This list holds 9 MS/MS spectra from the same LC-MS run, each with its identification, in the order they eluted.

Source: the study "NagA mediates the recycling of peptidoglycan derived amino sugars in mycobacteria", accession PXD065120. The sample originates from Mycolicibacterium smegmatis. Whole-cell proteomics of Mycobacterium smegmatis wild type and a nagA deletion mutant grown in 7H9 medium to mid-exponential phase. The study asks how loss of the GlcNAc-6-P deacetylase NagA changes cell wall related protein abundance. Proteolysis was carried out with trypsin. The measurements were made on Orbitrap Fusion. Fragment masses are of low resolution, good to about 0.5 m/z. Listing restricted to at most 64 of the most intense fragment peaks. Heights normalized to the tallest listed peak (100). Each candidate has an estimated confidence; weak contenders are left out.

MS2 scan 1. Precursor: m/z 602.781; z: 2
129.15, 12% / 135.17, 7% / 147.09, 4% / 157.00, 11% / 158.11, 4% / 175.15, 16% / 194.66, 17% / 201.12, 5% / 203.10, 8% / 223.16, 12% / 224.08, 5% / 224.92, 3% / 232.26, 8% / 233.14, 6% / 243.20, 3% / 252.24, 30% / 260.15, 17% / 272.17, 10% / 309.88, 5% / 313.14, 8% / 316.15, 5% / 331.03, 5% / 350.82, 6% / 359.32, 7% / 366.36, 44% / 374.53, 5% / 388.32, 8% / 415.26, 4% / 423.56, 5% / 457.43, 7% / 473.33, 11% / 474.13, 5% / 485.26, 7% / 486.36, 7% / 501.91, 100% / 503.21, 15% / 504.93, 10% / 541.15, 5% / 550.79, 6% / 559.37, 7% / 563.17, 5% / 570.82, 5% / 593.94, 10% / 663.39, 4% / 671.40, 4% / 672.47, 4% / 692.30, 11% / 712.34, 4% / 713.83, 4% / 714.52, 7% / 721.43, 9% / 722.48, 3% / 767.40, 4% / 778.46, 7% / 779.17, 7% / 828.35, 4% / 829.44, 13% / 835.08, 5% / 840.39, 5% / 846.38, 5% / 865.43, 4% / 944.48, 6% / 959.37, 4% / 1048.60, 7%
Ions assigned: y3 +RGR (388.32), y4 +D (503.21), y6(2+) +LD (366.36), y7 +D (846.38), y8(2+) +V (473.33), y9(2+) +G (501.91), b2 +SD (203.10), b3 +G (260.15), b4 +V (359.32), y4-H2O (485.26), y4-NH3 (486.36), y7-H2O (828.35), y7-NH3 (829.44), y1 or a2 (175.15), precursor-H2O(2+) (593.94)
Candidates, best first:
  SDGVDLDDRGR (0.99)

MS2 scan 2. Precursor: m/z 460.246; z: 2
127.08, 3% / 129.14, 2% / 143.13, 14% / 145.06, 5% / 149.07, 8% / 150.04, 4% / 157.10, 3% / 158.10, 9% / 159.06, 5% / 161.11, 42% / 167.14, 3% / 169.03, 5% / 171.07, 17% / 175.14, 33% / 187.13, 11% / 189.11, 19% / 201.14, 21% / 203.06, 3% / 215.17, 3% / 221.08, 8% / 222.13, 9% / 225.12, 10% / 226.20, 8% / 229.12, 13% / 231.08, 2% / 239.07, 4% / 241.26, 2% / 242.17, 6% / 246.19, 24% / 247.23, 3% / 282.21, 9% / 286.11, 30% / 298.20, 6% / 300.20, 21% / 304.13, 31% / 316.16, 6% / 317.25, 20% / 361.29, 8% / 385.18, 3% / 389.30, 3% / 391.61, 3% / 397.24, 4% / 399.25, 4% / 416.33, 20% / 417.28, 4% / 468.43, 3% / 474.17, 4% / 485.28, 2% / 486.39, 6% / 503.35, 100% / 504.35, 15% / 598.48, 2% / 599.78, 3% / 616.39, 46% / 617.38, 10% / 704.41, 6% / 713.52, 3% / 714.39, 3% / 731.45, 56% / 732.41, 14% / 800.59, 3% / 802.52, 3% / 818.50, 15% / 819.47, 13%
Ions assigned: y1 +R (175.14), y2 +A (246.19), y3 +A (317.25), y4 +V (416.33), y5 +S (503.35), y6 +I (616.39), y7 +D (731.45), y8 +S (818.50), b2 +TS (189.11), b3 +D (304.13), b4 +I (417.28), y1-H2O (157.10), y1-NH3 (158.10), y2-NH3 (229.12), y3-NH3 (300.20), y5-H2O (485.28), y6-H2O (598.48), y7-H2O (713.52), y7-NH3 (714.39), b2-H2O (171.07), b3-H2O (286.11), a2 (161.11), y6 13C (617.38), y7 13C (732.41)
Candidates, best first:
  TSDISVAAR (0.99)

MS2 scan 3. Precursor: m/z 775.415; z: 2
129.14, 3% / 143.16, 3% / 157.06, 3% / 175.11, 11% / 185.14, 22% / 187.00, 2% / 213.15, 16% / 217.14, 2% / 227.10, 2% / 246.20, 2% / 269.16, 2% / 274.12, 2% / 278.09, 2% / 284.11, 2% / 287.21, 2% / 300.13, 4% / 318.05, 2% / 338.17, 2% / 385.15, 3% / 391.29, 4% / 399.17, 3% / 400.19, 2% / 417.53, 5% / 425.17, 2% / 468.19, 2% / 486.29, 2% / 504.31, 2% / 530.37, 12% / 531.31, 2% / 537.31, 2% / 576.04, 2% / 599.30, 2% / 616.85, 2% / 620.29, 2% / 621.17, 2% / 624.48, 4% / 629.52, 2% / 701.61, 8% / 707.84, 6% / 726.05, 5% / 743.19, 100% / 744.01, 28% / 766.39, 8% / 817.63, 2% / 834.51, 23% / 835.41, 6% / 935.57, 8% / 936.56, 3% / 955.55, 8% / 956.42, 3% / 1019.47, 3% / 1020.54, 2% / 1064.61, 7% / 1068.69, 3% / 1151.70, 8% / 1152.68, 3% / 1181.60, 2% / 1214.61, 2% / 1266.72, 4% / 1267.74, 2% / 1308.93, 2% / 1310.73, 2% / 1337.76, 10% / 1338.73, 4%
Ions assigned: y5 (624.48), y7 +PL (834.51), y8 +T (935.57), y9 +E (1064.61), y10 +S (1151.70), y11 +D (1266.72), y12 +A (1337.76), y13(2+) +L (726.05), b2 +VL (213.15), b4 +AD (399.17), b5 +S (486.29), y1-H2O (129.14), a2 (185.14), y7 13C (835.41), y8 13C (936.56), y10 13C (1152.68), y11 13C (1267.74), y12 13C (1338.73)
Candidates, best first:
  VLADSETPLSAYRK (0.99)

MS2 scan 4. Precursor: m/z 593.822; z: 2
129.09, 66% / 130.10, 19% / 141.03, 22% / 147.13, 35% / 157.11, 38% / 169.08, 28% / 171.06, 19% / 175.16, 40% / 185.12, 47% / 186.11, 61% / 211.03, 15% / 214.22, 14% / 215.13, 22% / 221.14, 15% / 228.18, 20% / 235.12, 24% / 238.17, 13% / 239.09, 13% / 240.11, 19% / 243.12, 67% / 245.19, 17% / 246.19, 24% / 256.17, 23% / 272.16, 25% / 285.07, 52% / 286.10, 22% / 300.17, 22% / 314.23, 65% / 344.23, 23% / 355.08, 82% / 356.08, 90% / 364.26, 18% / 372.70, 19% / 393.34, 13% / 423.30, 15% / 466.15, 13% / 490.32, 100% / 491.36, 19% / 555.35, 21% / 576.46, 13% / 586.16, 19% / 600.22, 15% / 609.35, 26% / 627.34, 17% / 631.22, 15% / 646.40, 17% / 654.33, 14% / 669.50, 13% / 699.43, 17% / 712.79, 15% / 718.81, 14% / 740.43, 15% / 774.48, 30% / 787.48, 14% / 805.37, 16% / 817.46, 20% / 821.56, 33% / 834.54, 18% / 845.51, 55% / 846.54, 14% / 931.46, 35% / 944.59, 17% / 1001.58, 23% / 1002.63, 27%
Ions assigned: y1 +K (147.13), y2 +V (246.19), y3 +F (393.34), y4 +P (490.32), y5 +H (627.34), y6 +F (774.48), y7 +A (845.51), y7(2+) (423.30), y8 +V (944.59), y9 +G (1001.58), b3 +GGA (186.11), b4 +G (243.12), y1-H2O (129.09), y2-H2O (228.18), y5-H2O (609.35), a4 (215.13), a5 (314.23), y4 13C (491.36), y7 13C (846.54)
Candidates, best first:
  GGAGVAFHPFVK (0.99)

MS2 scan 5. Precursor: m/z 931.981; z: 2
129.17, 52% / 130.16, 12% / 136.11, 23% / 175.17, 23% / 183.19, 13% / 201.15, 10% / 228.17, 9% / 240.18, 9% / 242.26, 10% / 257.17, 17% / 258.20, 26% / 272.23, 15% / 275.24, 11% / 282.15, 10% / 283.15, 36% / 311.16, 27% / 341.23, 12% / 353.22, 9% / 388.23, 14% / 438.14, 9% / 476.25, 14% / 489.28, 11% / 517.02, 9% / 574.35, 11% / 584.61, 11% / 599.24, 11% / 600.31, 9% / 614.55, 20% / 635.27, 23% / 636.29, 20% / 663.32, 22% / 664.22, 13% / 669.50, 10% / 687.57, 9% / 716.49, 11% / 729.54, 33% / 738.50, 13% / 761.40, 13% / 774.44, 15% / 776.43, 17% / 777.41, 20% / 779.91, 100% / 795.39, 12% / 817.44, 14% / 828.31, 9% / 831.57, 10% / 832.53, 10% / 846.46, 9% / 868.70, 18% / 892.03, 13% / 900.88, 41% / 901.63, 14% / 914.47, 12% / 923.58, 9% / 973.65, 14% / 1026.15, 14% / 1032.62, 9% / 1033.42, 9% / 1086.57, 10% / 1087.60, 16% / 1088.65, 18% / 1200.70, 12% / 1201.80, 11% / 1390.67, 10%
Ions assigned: y2 +QK (275.24), y3 +L (388.23), y4 +T (489.28), y7 +HQF (901.63), y9 +SV (1087.60), y10 +I (1200.70), y11(2+) +H (669.50), b2 +YF (311.16), b6 (663.32), b7 +I (776.43), b13(2+) (738.50), y1-H2O (129.17), y2-H2O (257.17), y2-NH3 (258.20), b13-H2O(2+) (729.54), a2 (283.15), a6 (635.27), y10 13C (1201.80)
Candidates, best first:
  YFASGHISVHQFTLQK (0.99)

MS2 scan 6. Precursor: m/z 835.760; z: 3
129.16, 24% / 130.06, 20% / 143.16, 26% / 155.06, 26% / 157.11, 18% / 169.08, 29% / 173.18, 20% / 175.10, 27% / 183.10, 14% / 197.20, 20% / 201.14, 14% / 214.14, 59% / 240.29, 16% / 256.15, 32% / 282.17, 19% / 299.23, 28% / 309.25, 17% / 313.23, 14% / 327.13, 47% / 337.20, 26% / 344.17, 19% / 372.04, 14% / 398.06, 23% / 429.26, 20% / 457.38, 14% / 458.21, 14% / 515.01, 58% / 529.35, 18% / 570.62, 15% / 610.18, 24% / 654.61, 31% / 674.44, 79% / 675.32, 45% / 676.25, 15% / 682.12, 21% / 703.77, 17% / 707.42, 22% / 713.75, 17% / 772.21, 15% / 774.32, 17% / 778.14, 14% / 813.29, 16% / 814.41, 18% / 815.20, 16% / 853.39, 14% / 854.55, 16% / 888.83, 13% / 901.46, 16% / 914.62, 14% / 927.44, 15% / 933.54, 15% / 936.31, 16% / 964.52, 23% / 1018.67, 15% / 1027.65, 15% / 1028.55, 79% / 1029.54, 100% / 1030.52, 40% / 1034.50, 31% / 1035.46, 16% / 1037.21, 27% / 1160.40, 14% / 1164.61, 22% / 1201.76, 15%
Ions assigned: y6 (674.44), y10 (1028.55), y10(2+) (515.01), b2 +AA (143.16), b3 +A (214.14), b4 +L (327.13), b5 +A (398.06), b10 (933.54), b11 +T (1034.50), y1-H2O (129.16), y2-NH3 (201.14), y3-H2O (313.23), b4-H2O (309.25), b9-H2O (814.41), a4 (299.23), a8 (707.42), y6 13C (675.32), b11 13C (1035.46)
Candidates, best first:
  AAALAAEHPTTENTVPGTVPDMLAK (0.90)

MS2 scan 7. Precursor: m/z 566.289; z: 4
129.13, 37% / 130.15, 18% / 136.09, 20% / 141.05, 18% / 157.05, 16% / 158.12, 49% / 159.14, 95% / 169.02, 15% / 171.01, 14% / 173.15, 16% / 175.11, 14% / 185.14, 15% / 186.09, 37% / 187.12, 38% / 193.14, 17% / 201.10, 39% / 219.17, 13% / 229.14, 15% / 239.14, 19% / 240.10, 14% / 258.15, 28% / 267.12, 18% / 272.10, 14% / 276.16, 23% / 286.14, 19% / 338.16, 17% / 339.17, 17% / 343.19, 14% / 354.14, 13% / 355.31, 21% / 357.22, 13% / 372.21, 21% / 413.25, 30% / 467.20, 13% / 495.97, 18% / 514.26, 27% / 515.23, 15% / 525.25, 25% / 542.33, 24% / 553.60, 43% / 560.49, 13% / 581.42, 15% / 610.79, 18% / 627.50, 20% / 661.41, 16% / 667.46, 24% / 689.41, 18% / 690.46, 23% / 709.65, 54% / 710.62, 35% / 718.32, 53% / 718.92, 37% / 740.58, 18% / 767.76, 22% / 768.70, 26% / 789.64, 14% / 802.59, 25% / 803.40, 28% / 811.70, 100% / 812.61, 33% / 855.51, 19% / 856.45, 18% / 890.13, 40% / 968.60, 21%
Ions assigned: y2 +EK (276.16), y3 +H (413.25), y4 +T (514.26), y6 +LL (740.58), y7 +D (855.51), y8 +L (968.60), y9(2+) +H (553.60), y10(2+) +D (610.79), y11(2+) +T (661.41), y12(2+) +N (718.32), y14(2+) +SV (811.70), b2 +NA (186.09), b4 +AD (372.21), b6 +LG (542.33), y1-H2O (129.13), b2-NH3 (169.02), b3-H2O (239.14), b4-H2O (354.14), b5-H2O (467.20), b6-NH3 (525.25), a2 (158.12), a3 (229.14)
Candidates, best first:
  NAADLGVSVNTDHLDLLTHEK (0.99)

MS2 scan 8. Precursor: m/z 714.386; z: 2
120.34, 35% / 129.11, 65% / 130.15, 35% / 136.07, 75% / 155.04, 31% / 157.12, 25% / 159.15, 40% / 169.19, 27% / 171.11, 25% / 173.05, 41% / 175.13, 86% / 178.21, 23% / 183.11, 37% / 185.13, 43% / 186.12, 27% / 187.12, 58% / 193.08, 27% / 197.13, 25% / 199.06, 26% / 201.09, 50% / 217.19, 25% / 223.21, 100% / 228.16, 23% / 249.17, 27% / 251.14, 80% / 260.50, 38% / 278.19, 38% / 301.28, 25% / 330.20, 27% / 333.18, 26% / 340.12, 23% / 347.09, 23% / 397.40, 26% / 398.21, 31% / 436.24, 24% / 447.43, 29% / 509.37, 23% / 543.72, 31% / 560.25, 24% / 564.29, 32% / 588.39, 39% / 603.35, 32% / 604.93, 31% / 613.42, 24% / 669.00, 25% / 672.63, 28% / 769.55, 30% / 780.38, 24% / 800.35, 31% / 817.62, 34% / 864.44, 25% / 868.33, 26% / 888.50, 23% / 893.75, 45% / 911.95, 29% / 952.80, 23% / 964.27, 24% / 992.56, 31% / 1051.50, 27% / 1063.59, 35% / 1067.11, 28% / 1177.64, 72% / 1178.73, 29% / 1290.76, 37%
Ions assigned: y1 +R (175.13), y4 +LFE (564.29), y6 +TD (780.38), y7(2+) +I (447.43), y8 +V (992.56), y9 +A (1063.59), y10 +N (1177.64), y11 +L (1290.76), b2 +HL (251.14), b4 +NA (436.24), b8 (864.44), y1-H2O (157.12), b3-H2O (347.09), a2 (223.21), y10 13C (1178.73)
Candidates, best first:
  HLNAVITDLFER (0.99)

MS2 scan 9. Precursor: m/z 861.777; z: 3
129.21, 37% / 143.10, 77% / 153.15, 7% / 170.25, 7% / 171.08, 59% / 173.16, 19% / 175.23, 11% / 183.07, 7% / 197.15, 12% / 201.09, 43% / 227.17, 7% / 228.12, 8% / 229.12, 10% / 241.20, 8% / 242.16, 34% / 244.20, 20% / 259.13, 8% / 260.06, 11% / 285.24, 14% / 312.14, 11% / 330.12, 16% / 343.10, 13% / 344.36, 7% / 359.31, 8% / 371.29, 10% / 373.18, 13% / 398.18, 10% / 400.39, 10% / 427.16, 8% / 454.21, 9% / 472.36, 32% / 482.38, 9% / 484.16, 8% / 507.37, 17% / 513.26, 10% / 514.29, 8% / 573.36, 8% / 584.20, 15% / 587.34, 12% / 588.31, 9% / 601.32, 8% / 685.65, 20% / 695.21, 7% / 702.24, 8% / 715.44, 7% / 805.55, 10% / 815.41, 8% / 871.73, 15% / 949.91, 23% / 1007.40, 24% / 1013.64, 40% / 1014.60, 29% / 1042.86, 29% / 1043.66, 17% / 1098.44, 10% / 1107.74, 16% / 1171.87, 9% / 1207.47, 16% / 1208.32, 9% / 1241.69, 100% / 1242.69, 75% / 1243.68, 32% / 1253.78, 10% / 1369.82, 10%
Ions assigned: y1 +R (175.23), y3 +LA (359.31), y4 +L (472.36), y5 +D (587.34), y7 +LD (815.41), y9 +PT (1013.64), y9(2+) (507.37), y11 +PM (1241.69), y12 +K (1369.82), y12(2+) (685.65), y15(2+) +QLM (871.73), y17(2+) +GV (949.91), y18(2+) +D (1007.40), y19(2+) +A (1042.86), y21(2+) +EE (1171.87), y22(2+) +A (1207.47), b2 +GL (171.08), b3 +A (242.16), b4 +E (371.29), y2-NH3 (229.12), b2-H2O (153.15), a2 (143.10), a8 (715.44), y9 13C (1014.60), y11 13C (1242.69)
Candidates, best first:
  GLAEEADGVQLMKPMPTLDDLLAR (0.99)